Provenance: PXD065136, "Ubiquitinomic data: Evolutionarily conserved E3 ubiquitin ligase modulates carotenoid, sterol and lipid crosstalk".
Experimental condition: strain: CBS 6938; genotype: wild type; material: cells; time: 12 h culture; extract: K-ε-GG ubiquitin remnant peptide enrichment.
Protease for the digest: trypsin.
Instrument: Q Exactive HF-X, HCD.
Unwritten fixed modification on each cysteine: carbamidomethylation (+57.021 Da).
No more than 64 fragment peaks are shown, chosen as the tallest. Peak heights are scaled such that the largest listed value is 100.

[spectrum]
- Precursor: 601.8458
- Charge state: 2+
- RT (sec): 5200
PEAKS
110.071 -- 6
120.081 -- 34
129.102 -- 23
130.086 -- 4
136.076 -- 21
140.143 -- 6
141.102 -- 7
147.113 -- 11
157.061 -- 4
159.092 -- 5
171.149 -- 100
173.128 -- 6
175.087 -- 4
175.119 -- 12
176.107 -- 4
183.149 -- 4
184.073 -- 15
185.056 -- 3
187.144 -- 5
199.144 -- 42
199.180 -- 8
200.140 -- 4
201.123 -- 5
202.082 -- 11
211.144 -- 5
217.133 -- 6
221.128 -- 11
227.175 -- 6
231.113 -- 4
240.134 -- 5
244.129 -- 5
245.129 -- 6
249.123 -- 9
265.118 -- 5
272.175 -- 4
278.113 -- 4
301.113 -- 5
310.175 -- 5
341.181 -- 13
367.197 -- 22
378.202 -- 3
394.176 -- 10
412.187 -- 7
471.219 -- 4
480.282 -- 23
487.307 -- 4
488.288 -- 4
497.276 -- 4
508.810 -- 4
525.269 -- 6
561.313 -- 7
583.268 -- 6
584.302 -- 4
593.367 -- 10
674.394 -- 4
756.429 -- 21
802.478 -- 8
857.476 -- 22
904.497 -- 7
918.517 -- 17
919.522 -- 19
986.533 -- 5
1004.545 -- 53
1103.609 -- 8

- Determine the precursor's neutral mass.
  Applying (m/z − 1.00728) × 2 yields 1201.677 Da.

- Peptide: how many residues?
  Residues: 10.

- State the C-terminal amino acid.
  Lysine, i.e. K.

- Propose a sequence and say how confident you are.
  VVFTYILGYK (99%)

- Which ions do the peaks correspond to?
  120.08 is imm(F) | 129.10 is y1-H2O | 130.09 is y1-NH3 | 136.08 is imm(Y) | 147.11 is y1 | 171.15 is a2 | 199.14 is b2 | 199.18 is int(IL-CO) | 221.13 is int(FT-CO) | 227.18 is int(IL) | 231.11 is int(FT-H2O) | 249.12 is int(FT) | 265.12 is int(TY) | 310.18 is y2 | 367.20 is y3 | 378.20 is int(TYI) | 394.18 is int(FTY-H2O) | 412.19 is int(FTY) | 480.28 is y4 | 525.27 is int(FTYI) | 593.37 is y5 | 756.43 is y6 | 857.48 is y7 | 986.53 is y8-H2O | 1004.55 is y8 | 1103.61 is y9

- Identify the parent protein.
  AP-2 complex subunit alpha (A0A0F7SRI5), residues 56 to 65.